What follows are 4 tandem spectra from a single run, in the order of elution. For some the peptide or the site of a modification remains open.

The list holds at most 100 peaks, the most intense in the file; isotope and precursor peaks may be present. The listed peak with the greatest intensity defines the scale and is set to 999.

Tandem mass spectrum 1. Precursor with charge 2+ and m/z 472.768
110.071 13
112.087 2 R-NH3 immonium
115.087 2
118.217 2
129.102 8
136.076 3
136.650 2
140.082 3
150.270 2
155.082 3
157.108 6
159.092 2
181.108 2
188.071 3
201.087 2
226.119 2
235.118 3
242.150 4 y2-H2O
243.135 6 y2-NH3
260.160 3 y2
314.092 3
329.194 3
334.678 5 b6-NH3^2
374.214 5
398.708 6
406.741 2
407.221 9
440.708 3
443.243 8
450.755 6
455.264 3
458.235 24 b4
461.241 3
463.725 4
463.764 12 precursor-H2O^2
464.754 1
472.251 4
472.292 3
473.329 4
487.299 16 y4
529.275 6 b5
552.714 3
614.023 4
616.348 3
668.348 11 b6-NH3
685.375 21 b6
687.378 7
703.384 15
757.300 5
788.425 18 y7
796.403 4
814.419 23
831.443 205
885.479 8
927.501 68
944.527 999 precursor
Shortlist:
- RETAARIQ, probability 0.75
- RTAEARQI, probability 0.15
Different peptides fit this precursor.

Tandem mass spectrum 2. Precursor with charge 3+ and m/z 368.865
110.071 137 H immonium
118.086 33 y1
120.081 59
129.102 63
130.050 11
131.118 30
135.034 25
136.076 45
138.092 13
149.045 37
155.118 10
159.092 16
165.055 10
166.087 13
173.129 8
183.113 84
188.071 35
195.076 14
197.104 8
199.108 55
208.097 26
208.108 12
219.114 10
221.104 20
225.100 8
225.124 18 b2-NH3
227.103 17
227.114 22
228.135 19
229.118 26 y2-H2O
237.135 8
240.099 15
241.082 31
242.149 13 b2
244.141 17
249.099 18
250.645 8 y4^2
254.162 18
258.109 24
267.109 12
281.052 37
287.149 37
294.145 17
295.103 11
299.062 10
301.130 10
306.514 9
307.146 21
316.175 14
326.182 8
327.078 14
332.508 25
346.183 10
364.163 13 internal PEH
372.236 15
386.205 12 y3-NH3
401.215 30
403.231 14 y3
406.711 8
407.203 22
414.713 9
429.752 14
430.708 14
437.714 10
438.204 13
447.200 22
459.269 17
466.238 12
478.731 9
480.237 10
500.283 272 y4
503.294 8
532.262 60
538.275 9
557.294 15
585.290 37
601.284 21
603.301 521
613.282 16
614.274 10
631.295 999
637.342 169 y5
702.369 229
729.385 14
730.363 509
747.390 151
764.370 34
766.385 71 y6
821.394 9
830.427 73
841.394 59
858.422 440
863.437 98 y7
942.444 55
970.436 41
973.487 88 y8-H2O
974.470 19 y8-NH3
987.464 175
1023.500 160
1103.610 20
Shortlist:
- LQPEHPREV, probability 0.99

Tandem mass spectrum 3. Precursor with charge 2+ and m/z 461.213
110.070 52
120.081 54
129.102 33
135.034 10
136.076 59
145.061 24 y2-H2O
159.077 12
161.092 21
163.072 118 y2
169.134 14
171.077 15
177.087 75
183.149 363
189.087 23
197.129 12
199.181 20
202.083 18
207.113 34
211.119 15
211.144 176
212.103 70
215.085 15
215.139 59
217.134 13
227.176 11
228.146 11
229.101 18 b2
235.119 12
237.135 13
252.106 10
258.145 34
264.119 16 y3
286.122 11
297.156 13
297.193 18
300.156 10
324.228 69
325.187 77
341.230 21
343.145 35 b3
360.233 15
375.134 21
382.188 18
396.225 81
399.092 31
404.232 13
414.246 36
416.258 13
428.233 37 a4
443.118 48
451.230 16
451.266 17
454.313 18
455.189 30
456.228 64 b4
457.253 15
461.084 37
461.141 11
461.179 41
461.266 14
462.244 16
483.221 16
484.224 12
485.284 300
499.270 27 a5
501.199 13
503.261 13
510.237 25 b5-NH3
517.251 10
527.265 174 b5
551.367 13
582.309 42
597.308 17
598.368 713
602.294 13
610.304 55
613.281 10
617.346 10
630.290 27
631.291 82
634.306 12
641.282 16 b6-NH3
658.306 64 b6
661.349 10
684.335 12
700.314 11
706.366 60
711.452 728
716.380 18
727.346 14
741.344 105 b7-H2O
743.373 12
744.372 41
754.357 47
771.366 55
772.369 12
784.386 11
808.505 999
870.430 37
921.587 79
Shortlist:
- MPNIAMTSG, probability 0.90
Further peaks fit a co-eluting peptide: LPLLARPAA, 2+, precursor 461.30. Ions: 161.092: y2 | 211.144: b2 | 258.145: y3 | 324.228: b3 | 414.246: y4 | 485.284: y5 | 598.368: y6 | 711.452: y7 | 808.505: y8

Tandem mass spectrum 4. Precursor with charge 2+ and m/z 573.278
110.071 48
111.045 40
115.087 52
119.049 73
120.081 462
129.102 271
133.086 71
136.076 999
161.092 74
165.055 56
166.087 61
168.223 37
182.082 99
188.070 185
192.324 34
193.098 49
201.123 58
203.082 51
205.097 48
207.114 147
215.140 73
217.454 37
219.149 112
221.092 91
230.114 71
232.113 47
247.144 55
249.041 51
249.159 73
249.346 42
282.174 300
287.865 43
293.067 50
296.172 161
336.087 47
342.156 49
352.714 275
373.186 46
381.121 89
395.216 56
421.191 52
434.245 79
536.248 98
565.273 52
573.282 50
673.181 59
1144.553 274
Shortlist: not identified

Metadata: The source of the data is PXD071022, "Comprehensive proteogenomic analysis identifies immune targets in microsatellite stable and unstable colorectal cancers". Taxon: Homo sapiens. Sample conditions: material: primary tumor tissue (colon); clinical group: colorectal adenocarcinoma; extract: HLA class I peptides (W6/32 immunoprecipitation). The samples were not digested with a protease. Acquisition was done on Orbitrap Ascend.